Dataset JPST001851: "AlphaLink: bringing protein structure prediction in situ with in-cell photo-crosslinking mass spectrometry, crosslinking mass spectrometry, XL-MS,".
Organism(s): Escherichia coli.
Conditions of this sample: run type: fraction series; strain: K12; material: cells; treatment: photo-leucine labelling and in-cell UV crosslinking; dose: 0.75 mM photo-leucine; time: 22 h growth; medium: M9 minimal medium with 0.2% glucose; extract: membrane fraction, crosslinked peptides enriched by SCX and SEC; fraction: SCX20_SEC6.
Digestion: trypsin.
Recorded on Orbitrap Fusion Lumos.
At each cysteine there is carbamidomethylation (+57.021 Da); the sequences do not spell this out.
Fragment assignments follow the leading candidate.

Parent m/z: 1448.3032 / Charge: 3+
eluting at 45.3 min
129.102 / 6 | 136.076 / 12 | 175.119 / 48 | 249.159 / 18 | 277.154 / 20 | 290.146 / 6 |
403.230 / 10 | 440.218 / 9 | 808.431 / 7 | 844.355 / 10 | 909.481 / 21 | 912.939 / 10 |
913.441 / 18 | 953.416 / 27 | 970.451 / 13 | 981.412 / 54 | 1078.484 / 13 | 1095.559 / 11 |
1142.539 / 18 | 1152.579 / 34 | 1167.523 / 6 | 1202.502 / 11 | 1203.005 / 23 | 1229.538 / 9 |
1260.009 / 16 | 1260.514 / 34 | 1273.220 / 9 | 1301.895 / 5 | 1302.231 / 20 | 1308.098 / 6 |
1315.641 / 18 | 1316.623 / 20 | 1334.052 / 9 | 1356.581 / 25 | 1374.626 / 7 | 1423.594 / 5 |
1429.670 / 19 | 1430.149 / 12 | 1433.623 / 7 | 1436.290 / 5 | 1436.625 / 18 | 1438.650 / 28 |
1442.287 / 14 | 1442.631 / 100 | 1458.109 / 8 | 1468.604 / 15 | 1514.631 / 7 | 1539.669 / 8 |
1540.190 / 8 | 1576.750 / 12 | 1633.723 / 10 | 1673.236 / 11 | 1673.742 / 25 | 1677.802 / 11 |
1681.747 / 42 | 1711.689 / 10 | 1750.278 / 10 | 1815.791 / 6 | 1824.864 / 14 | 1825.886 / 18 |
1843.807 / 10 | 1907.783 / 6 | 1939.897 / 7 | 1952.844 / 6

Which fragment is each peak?
136.076 (immonium Y), 175.119 (y1), 249.159 (a2), 277.154 (b2), 290.146 (y2), 403.230 (y3), 440.218 (b3), 808.431 (y6), 844.355 (b7), 909.481 (y7), 912.939 (y14^2), 913.441 (y14^2 isotope), 953.416 (a8), 970.451 (y15^2), 981.412 (b8), 1095.559 (y8), 1142.539 (y18^2), 1152.579 (y9), 1202.502 (b21^2), 1203.005 (b21^2 isotope), 1260.009 (b22^2), 1260.514 (b22^2 isotope), 1301.895 (y33^3), 1302.231 (y33^3 isotope), 1308.098 (y21-NH3^2), 1315.641 (y10), 1442.287 (precursor-H2O^3), 1442.631 (precursor-NH3^3), 1468.604 (b13), 1514.631 (b26^2), 1576.750 (y12), 1673.236 (y28-NH3^2), 1673.742 (y28-NH3^2 isotope), 1677.802 (y13), 1681.747 (y28^2), 1711.689 (b15), 1750.278 (y29^2), 1824.864 (y14), 1939.897 (y15)

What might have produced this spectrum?
YLYSMGEHPSTSDQDNSFKTDDFTFNYGWTYNKLDR
Assignment confidence: 0.99